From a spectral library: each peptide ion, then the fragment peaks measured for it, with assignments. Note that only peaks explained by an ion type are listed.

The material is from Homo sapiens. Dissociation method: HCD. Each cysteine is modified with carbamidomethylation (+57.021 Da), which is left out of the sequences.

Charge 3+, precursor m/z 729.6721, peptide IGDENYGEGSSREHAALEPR
1037.966 <100%> = y19++ M+1
748.366 <69%> = y14++
1037.465 <65%> = y19++
272.172 <61%> = y2
886.919 <34%> = y16++
829.898 <31%> = y15++
175.119 <31%> = y1
655.334 <23%> = y12++
1009.456 <21%> = y18++ M+1
951.440 <17%> = y17++
286.139 <15%> = b3
1028.953 <14%> = y19-NH3++
1008.952 <13%> = y18++
720.360 <11%> = y13++ M+1
255.145 <11%> = y2-NH3
719.856 <11%> = y13++
942.935 <10%> = y17-NH3++
171.113 <8%> = b2
245.077 <8%> = DE internal
878.906 <8%> = y16-NH3++ M+1
415.183 <7%> = b4
136.076 <7%> = Imm-Y
878.406 <6%> = y16-NH3++
739.859 <6%> = y14-NH3++
656.378 <6%> = y6
585.335 <6%> = y5
958.418 <6%> = b18++
Reliability: 99%